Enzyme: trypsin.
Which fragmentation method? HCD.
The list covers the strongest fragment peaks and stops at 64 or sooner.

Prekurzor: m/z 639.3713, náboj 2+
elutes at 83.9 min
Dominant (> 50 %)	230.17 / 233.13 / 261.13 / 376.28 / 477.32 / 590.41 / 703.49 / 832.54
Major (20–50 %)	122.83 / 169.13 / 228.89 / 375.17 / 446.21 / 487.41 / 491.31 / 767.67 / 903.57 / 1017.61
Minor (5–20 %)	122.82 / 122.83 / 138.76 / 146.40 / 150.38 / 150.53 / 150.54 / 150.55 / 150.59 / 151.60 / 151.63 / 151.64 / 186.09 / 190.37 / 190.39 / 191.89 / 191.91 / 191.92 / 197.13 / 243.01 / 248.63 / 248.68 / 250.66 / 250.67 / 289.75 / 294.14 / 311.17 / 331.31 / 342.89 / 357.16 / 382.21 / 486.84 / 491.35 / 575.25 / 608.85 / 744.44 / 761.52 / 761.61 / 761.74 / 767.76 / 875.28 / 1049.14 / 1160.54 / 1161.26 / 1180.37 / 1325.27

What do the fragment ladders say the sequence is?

The 2+ precursor ion, m/z 639.3713, has neutral mass 1276.728 Da.

y ladder, read from the C-terminal end, beginning with water plus a proton (19.018):
y1 376.28: +357.26 = K(+229.16)
y2 477.32: +101.04 = T
y3 590.41: +113.09 = L/I
y4 703.49: +113.08 = L/I
y5 832.54: +129.05 = E
y6 903.57: +71.03 = A
y7 1017.61: +114.04 = N
MH+ - last y ion: 260.13 = possibly L/I + M(+15.99), or P + Y (order not shown)

The b series is read from the N-terminus and starts from a proton (1.007):
b2 261.13: +260.12 = possibly L/I + M(+15.99), or P + Y (order not shown)
b3 375.17: +114.04 = N
b4 446.21: +71.04 = A
b5 575.25: +129.04 = E

Partial sequence: [gap 260.12]NAELLTK(+229.16). Any L could be I.

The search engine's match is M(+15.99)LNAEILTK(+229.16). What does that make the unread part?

The gap of 260.12 is M(+15.99)L, calculated 260.119.
The whole peptide comes to 1276.726 Da, against 1276.728 measured.

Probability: 99%
Fragment annotation:
y1 +K(+229.16): 376.28
y2 +T: 477.32
y3 +L: 590.41
y4 +I: 703.49
y5 +E: 832.54
y6 +A: 903.57
y7 +N: 1017.61
b2 +M(+15.99)L: 261.13
b3 +N: 375.17
b4 +A: 446.21
b5 +E: 575.25
b2-64: 197.13
b3-64: 311.17
b3-18: 357.16
b4-64: 382.21
a2: 233.13
internal NA: 186.09
cleaved tag: 230.17